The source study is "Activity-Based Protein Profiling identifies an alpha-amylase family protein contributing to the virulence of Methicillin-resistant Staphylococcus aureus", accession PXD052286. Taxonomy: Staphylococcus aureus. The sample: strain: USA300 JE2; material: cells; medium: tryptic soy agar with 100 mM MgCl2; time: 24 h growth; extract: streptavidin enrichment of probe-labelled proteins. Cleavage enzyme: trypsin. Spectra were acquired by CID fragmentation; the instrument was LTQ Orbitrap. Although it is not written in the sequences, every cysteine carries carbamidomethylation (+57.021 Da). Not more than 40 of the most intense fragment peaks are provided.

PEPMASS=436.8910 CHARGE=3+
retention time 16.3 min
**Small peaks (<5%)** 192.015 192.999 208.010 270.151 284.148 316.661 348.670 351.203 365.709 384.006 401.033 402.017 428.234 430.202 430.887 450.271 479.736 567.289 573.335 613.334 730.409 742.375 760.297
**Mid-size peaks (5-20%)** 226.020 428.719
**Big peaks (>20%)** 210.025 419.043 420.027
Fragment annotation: 284.15 b_5²⁺ | 348.67 b_6²⁺ | 351.20 y_3 | 430.20 b_7²⁺ | 430.89 prec-H2O³⁺ | 450.27 y_4 | 479.74 b_8²⁺ | 567.29 b_5 | 613.33 y_5 | 742.38 y_6
Possible sequences:
#1 KHDSVEYVFGK: highly likely, 90%
Modified residues: none
Formula: C60H89N15O18
Precursor error: +0.1 ppm
Matched intensity: 8%
Cleavages seen: 4 of 10
Measured neutral mass: 1307.651 Da
Order not fixed by the main ion series: K1-V5, F9-K11